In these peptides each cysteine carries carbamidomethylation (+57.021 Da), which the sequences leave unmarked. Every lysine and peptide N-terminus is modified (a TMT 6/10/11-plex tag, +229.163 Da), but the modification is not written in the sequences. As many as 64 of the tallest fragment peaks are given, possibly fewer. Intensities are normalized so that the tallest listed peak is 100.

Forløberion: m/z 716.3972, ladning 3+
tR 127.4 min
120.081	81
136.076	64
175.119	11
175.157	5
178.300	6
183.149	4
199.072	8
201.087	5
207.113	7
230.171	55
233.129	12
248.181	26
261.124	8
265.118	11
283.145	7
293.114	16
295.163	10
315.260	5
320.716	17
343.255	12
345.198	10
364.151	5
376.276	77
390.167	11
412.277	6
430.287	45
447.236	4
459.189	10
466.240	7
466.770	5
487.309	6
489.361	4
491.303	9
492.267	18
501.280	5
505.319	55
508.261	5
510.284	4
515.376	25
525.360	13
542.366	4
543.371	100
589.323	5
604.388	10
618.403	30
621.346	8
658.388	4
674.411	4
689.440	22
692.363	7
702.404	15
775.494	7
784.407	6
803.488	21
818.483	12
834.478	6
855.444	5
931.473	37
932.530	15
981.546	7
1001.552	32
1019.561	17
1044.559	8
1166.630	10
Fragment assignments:
m/z 376.276: y1
m/z 505.319: y2
m/z 618.403: y3
m/z 689.440: y4
m/z 818.483: y5
m/z 981.546: y6
m/z 343.255: b1
m/z 430.287: b2
m/z 543.371: b3
m/z 803.488: b5
m/z 932.530: b6
m/z 1019.561: b7
m/z 1166.630: b8
m/z 487.309: y2-H2O
m/z 412.277: b2-H2O
m/z 525.360: b3-H2O
m/z 1001.552: b7-H2O
m/z 315.260: a1
m/z 515.376: a3
m/z 775.494: a5
m/z 201.087: internal EA
m/z 233.129: internal PY-CO
m/z 261.124: internal PY
m/z 265.118: internal YE-CO
m/z 293.114: internal YE
m/z 364.151: internal ESF
m/z 390.167: internal PYE
m/z 120.081: imm F
m/z 136.076: imm Y
m/z 230.171: whole tag
Top hit: LSIPYESFYEALEK, probability 0.99
Modifications: only the fixed ones
Monoisotopic mass: 2146.1604 Da
Protein: Neuroendocrine convertase 1 (Pcsk1, P63239)
Position in protein: 693-706
Precursor neutral mass: 2146.170 Da
Order not shown by the fragments: P4-Y5

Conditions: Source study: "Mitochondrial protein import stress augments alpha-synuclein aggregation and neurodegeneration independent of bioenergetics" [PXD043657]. Species sampled: Mus musculus. Mouse model of Parkinson disease expressing A53T alpha-synuclein was compared with the same model carrying a mild mitochondrial protein import clogger (Ant1 mutant). Detergent-insoluble fractions of spinal cord were analysed by TMT proteomics to find co-aggregating mitochondrial proteins. Experimental condition: material: spinal cord, Triton X-100 insoluble fraction; extract: 0.5% Triton X-100 insoluble fraction. Proteins were subjected to digestion with trypsin. MS used: Orbitrap Fusion Lumos.